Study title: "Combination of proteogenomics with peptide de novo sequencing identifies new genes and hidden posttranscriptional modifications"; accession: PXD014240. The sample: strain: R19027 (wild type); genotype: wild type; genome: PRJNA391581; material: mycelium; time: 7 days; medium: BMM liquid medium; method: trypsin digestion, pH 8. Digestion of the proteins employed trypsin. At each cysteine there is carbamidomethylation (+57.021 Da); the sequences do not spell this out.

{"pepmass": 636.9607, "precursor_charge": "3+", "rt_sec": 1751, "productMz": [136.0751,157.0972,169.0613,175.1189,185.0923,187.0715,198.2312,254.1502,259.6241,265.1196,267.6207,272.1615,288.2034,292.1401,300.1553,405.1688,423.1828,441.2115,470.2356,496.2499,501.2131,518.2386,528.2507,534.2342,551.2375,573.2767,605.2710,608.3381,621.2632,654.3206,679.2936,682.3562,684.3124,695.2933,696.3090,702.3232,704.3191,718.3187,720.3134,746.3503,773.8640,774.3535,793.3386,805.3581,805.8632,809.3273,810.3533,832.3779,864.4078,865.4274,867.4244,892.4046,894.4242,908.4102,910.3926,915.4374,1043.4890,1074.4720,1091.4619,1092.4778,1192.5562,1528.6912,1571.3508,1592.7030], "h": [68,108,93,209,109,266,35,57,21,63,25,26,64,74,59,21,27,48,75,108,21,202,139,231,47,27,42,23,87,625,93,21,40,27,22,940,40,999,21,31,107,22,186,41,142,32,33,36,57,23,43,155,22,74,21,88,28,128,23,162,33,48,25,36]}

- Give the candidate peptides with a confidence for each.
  {"EGIPGHM(ox)QQGGVPSPMDR": 0.95}

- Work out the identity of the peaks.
  175.1189	y1
518.2386	y4
259.6241	y4++
605.2710	y5
702.3232	y6
915.4374	y9
1043.4890	y10
805.3581	y15++
187.0715	b2
300.1553	b3
501.2131	y4-NH3
684.3124	y6-H2O
1592.7030	y15-NH3
169.0613	b2-H2O
573.2767	b6-H2O
720.3134	b7-H2O
1091.4619	b11-NH3
272.1615	a3
254.1502	int GVP
292.1401	int PGH
695.2933	int PGHM(ox)QQ